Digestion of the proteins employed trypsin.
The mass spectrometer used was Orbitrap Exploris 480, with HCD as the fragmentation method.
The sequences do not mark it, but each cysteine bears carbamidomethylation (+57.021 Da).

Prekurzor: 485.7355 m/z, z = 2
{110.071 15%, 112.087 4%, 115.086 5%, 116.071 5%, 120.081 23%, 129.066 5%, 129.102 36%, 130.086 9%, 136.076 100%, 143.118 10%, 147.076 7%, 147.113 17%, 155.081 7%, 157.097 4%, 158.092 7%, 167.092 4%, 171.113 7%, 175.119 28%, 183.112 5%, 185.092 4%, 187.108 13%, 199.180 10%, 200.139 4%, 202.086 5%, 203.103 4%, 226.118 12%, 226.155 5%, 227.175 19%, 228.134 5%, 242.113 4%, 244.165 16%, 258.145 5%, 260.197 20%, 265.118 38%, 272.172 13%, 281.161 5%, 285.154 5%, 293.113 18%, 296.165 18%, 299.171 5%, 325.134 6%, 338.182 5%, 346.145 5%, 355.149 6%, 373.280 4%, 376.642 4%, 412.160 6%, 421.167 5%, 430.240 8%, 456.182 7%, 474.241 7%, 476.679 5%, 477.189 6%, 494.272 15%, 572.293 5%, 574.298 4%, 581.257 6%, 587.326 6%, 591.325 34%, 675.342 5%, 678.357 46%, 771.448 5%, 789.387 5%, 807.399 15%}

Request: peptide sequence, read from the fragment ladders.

The neutral mass calculated from the precursor m/z 485.7355 and charge 2+ is 969.456 Da.

The y series is read from the C-terminus and starts from water plus a proton (19.018):
y1 175.119: +156.101 = R
y2 338.182: +163.063 = Y
y? 494.272: +156.090 = a gap that may be R, or G + V (this step gives no order)
y? 591.325: +97.053 = P
y? 678.357: +87.032 = S
y? 807.399: +129.042 = E
Beyond the last y ion, up to the whole peptide (MH+): 163.06 = Y

So far the sequence reads YESP[156.090 Da]YR, with masses in place of the unread parts.

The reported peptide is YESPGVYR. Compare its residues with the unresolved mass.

GV weighs 156.090, for the gap of 156.090.
Its calculated mass is 969.456 Da, and the precursor gives 969.456.

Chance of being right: 99%
Peaks accounted for:
- 112.087: imm. R-NH3
- 129.102: internal GV-CO
- 136.076: imm. Y
- 155.081: internal PG
- 157.097: internal GV
- 158.092: y1-NH3
- 175.119: y1
- 185.092: internal SP
- 242.113: internal SPG
- 265.118: a2
- 293.113: b2
- 296.165: y5(2+)
- 338.182: y2
- 494.272: y4
- 574.298: y5-NH3
- 591.325: y5
- 678.357: y6
- 789.387: y7-H2O
- 807.399: y7